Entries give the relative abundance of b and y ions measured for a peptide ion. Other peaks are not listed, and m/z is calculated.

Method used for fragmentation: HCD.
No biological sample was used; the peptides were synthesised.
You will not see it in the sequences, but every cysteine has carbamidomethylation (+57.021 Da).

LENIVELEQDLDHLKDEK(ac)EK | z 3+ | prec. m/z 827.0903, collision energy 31
• 147.113;6 y1
• 243.134;58 b2
• 276.155;6 y2
• 357.177;86 b3
• 446.261;12 y3
• 470.261;18 b4
• 534.788;7 y8 2+
• 569.329;5 b5
• 575.304;18 y4
• 592.301;2 y9 2+
• 648.843;6 y10 2+
• 690.330;17 y5
• 698.372;6 b6
• 770.386;13 y12 2+
• 818.425;22 y6
• 834.907;24 y13 2+
• 891.449;42 y14 2+
• 931.509;14 y7
• 955.971;63 y15 2+
• 1005.505;100 y16 2+
• 1062.047;19 y17 2+
• 1068.557;27 b9
• 1102.558;1 b18 2+
• 1119.068;26 y18 2+
• 1183.584;18 b10
• 1296.668;8 b11
• 1411.695;8 b12
• 1539.765;4 y12
• 1668.807;3 y13

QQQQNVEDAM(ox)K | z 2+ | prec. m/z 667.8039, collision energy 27
• 147.113;30 y1
• 257.124;63 b2
• 294.148;26 y2
• 365.185;37 y3
• 385.183;56 b3
• 480.212;74 y4
• 539.745;19 y9 2+
• 609.255;100 y5
• 708.323;59 y6
• 822.366;93 y7
• 950.425;44 y8
• 1078.483;56 y9

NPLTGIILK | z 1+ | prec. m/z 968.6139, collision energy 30
• 212.103;29 b2
• 325.187;35 b3
• 373.281;17 y3
• 483.256;36 b5
• 543.386;19 y5
• 596.340;100 b6
• 644.434;32 y6
• 709.424;71 b7
• 822.508;22 b8